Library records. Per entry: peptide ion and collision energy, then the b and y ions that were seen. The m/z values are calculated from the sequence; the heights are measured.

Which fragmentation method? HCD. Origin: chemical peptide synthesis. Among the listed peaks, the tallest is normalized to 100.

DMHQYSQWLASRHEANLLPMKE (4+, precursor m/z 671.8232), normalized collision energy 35
148.060; 34.0% y1
247.075; 1.8% b2
252.628; 7.4% y4^2
276.155; 69.0% y2
381.647; 2.5% b6^2
384.134; 22.6% b3
407.196; 12.5% y3
445.677; 3.5% b7^2
504.249; 100.0% y4
512.192; 26.9% b4
538.716; 5.2% b8^2
590.599; 3.7% b14^3
614.278; 10.0% b15^3
617.333; 14.2% y5
652.292; 38.5% b16^3
675.255; 16.9% b5
689.987; 7.0% b17^3
712.869; 4.8% y12^2
727.681; 2.6% b18^3
748.388; 29.5% y13^2
752.344; 3.0% b12^2
762.288; 10.9% b6
804.930; 16.4% y14^2
844.460; 3.2% y7
885.394; 5.9% b14^2
890.346; 21.1% b7
897.970; 9.7% y15^2
920.913; 4.3% b15^2
977.934; 17.2% b16^2
1034.476; 5.3% b17^2
1076.425; 7.1% b8

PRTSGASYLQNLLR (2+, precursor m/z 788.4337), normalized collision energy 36
175.119; 100.0% y1
254.161; 42.4% b2
288.203; 10.0% y2
329.169; 1.6% b7^2
355.209; 5.1% b3
401.287; 7.6% y3
410.701; 9.0% b8^2
442.241; 2.2% b4
467.243; 5.2% b9^2
499.262; 2.7% b5
515.330; 11.5% y4
531.272; 12.2% b10^2
570.299; 7.1% b6
588.294; 18.4% b11^2
643.389; 9.1% y5
644.836; 13.3% b12^2
657.331; 12.5% b7
739.907; 18.1% y13^2
756.473; 16.4% y6
820.395; 37.8% b8
919.536; 14.9% y7
933.479; 26.6% b9
1006.568; 25.6% y8
1061.537; 15.3% b10
1077.605; 9.9% y9
1134.627; 25.5% y10
1175.580; 25.6% b11
1221.659; 35.4% y11
1288.664; 9.4% b12
1322.706; 66.9% y12
1401.749; 11.4% b13

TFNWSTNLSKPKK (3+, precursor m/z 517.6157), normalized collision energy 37
147.113; 41.4% y1
249.123; 51.4% b2
275.208; 16.3% y2
363.166; 11.2% b3
372.261; 100.0% y3
407.761; 4.9% y7^2
458.285; 7.9% y8^2
500.355; 19.5% y4
501.801; 14.6% y9^2
587.388; 49.3% y5
594.840; 12.8% y10^2
651.862; 12.0% y11^2
700.472; 19.9% y6
725.396; 1.9% y12^2
814.515; 23.1% y7
915.562; 30.3% y8
1002.594; 68.8% y9
1188.674; 3.1% y10

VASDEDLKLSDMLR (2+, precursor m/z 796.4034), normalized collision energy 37
171.113; 30.1% b2
175.119; 41.0% y1
258.145; 8.9% b3
288.203; 9.5% y2
373.172; 3.2% b4
419.243; 51.4% y3
431.744; 3.3% y7^2
488.286; 6.8% y8^2
534.270; 11.4% y4
545.800; 5.5% y9^2
610.321; 7.3% y10^2
617.241; 8.2% b6
621.302; 63.2% y5
667.835; 5.8% y11^2
711.351; 16.7% y12^2
734.387; 100.0% y6
746.869; 13.3% y13^2
862.482; 72.9% y7
975.566; 43.9% y8
1090.593; 31.0% y9
1219.635; 15.5% y10
1334.662; 10.4% y11
1421.694; 12.6% y12

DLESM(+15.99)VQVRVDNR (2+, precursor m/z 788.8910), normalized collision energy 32
175.119; 11.1% y1
229.118; 10.2% b2
289.162; 100.0% y2
358.161; 4.9% b3
404.189; 2.2% y3
445.193; 3.2% b4
493.281; 1.3% y8^2
503.257; 3.9% y4
610.314; 4.7% y10^2
659.358; 0.9% y5
674.836; 1.4% y11^2
731.378; 12.2% y12^2
1074.525; 1.8% b9
1173.593; 1.5% b10
1288.620; 16.7% b11
1402.663; 1.3% b12

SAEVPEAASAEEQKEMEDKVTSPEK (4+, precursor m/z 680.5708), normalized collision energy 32
147.113; 6.1% y1
159.076; 57.1% b2
288.119; 82.2% b3
373.208; 14.4% y3
387.187; 12.0% b4
460.240; 7.8% y4
561.288; 9.1% y5
582.284; 2.1% y10^2
660.356; 6.6% y6
679.321; 1.7% y18^3
703.000; 1.9% y19^3
710.853; 5.8% y12^2
774.882; 1.8% y13^2
778.365; 100.0% y21^3
788.451; 5.5% y7
811.388; 6.8% y22^3
839.404; 6.2% y14^2
854.402; 1.8% y23^3
903.478; 5.0% y8
903.925; 7.5% y15^2
939.443; 7.5% y16^2
982.959; 24.4% y17^2
1018.478; 20.3% y18^2
1032.521; 2.6% y9
1053.997; 47.3% y19^2
1118.518; 17.8% y20^2
1163.561; 6.2% y10
1167.044; 8.4% y21^2
1292.604; 7.6% y11
1420.699; 2.1% y12

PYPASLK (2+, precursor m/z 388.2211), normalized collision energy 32
147.113; 91.4% y1
347.229; 25.4% y3
515.319; 100.0% y5
678.382; 31.1% y6